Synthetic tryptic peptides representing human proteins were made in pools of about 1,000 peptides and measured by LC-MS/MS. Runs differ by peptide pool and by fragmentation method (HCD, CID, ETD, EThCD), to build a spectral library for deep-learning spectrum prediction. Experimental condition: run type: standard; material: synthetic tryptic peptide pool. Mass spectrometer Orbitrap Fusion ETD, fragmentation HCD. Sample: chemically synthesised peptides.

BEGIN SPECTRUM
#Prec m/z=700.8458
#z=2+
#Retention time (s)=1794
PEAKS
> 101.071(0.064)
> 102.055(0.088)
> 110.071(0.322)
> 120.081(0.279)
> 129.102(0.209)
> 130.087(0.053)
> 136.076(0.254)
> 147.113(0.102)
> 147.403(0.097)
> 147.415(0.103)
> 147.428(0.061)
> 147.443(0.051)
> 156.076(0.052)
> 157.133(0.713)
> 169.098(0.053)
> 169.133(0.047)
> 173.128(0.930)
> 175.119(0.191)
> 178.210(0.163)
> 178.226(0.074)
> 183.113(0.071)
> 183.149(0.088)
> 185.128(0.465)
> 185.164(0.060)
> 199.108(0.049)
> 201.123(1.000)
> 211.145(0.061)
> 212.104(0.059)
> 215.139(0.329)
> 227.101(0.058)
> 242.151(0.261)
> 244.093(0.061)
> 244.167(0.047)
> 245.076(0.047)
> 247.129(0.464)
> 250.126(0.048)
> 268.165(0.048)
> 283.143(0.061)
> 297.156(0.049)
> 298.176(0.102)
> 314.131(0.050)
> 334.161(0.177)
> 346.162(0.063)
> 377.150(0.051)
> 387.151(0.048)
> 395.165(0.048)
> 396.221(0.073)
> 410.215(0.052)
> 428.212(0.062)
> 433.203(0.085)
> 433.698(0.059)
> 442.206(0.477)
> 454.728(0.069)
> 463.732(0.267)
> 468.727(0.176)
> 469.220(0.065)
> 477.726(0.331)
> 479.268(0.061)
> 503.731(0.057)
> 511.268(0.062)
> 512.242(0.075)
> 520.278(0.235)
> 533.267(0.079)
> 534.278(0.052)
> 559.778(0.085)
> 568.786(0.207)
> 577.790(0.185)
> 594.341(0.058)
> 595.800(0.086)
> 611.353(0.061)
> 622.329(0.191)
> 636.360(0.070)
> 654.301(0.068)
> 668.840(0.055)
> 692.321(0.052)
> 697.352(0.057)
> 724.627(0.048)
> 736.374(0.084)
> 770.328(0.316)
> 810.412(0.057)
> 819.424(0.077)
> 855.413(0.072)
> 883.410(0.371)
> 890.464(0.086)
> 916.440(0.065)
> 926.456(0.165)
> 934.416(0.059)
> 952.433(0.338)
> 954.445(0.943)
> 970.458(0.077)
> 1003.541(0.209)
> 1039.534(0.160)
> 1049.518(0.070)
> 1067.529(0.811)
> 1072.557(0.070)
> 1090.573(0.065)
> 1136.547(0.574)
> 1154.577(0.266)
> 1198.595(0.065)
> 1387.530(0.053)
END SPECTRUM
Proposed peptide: ALGTAAHNM(ox)AISLD
Conf.: 0.99
Mods: oxidation on M9 | Formula: C58H97N17O21S | Error: +0.3 ppm | Intensity explained: 62% | Neutral mass: 1399.677 Da | Cleavage: one end was not made by the enzyme
Labelled peaks: internal-IS at 201.123; b10 at 954.445; internal-IS-28 at 173.128; b11 at 1067.529; a2 at 157.133; b12-18 at 1136.547; b9(2+) at 442.206; b2 at 185.128; y2 at 247.129; b9 at 883.410; b10(2+) at 477.726; Imm-H at 110.071; b12 at 1154.577; b3 at 242.151; b11-64 at 1003.541; b12-18(2+) at 568.786; b7 at 622.329; b12(2+) at 577.790; y3 at 334.161; b10-18(2+) at 468.727; a10 at 926.456; a11 at 1039.534; b9-18(2+) at 433.203; b8 at 736.374; b5-18 at 396.221; a9 at 855.413; internal-IS-18 at 183.113; b11-18 at 1049.518; b10-17(2+) at 469.220; b12-64 at 1090.573; b9-17(2+) at 433.698; a7 at 594.341; precursor-64(2+) at 668.840